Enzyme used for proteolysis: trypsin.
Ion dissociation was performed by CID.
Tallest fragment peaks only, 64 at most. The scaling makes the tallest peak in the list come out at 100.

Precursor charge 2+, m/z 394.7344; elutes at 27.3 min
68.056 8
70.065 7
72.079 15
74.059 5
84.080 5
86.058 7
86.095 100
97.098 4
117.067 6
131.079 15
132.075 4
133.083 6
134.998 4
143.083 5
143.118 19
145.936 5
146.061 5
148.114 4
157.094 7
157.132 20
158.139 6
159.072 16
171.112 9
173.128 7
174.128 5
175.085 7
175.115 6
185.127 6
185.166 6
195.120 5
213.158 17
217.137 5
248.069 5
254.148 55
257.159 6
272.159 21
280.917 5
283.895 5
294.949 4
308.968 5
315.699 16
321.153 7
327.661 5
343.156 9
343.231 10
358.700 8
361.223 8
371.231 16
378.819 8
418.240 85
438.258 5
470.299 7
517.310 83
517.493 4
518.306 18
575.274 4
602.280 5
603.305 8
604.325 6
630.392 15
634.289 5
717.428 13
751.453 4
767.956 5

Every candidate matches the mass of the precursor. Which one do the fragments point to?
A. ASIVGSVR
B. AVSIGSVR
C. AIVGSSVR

Answer: A

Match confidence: confident, 99%
Assigned peaks: 361.223: y3 | 418.240: y4 | 517.310: y5 | 630.392: y6 | 315.699: y6++ | 717.428: y7 | 272.159: b3 | 371.231: b4 | 257.159: y2-NH3 | 254.148: b3-H2O | 131.079: a2 | 185.166: int(IV-CO) | 213.158: int(IV) | 72.079: imm V | 86.095: imm L/I